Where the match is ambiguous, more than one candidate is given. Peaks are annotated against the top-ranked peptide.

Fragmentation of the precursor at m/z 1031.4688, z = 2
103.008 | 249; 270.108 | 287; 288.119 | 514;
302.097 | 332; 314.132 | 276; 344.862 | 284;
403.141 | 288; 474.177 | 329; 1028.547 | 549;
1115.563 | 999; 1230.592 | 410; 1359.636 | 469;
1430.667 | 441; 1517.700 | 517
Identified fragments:
1028.547 y11+
1115.563 y12+
1230.592 y13+
1359.636 y14+
1430.667 y15+
1517.700 y16+
288.119 b3+
474.177 b5+
270.108 b3-H2O+
302.097 int(DAD)
403.141 int(TDAD)
Peptide candidates:
- ATDADASAEDSPNSTRGVVGAA (0.90)
Mods: none
Chemical formula: C81H132N26O37
Theoretical neutral mass: 2060.9247 Da
Intensity explained: 86%
Bonds covered: 8 of 21

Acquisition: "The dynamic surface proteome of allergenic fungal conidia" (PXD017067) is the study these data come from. The proteins underwent trypsin digestion. The experiment used Q Exactive as its mass spectrometer.